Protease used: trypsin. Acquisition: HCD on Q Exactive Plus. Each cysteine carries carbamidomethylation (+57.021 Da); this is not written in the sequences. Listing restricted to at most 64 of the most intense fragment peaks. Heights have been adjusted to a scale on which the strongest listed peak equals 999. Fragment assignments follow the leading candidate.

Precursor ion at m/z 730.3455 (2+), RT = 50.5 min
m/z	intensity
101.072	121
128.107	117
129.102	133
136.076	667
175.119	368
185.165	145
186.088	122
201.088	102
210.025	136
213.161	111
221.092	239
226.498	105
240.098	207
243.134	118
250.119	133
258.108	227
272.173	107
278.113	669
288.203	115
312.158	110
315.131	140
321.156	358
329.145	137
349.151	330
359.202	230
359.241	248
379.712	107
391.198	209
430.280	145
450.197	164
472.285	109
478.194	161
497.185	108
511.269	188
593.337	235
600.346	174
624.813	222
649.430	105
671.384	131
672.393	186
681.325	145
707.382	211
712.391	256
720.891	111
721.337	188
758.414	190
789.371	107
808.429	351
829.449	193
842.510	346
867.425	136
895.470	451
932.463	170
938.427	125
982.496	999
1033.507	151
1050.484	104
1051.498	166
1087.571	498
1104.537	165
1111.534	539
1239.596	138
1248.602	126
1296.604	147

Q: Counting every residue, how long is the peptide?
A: Residues: 14.

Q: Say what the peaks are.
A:
* 175.119 = y(1)
* 288.203 = y(2)
* 359.241 = y(3)
* 430.280 = y(4)
* 593.337 = y(5)
* 707.382 = y(6)
* 808.429 = y(7)
* 895.470 = y(8)
* 982.496 = y(9)
* 1111.534 = y(10)
* 1239.596 = y(12)
* 1296.604 = y(13)
* 221.092 = b(2)
* 278.113 = b(3)
* 349.151 = b(4)
* 478.194 = b(5)
* 250.119 = a(3)
* 321.156 = a(4)
* 450.197 = a(5)
* 721.337 = precursor-H2O 2+
* 186.088 = int(GGA)
* 201.088 = int(AE)
* 240.098 = int(GAE-H2O)
* 258.108 = int(GAE)
* 315.131 = int(GGAE)
* 136.076 = immonium Y

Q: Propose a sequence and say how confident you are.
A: YGGAESSTNYAALR (confidence 0.99)

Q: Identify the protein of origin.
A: Uncharacterized protein (WBGene00204707, A0A2A6CBX3, Pristionchus pacificus), residues 127 to 140.

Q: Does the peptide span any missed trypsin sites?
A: None present.

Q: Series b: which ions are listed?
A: b2, b3, b4 and b5.

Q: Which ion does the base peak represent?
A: The ion y(9) accounts for m/z 982.496: the last 9 residues (SSTNYAALR), charge 1+.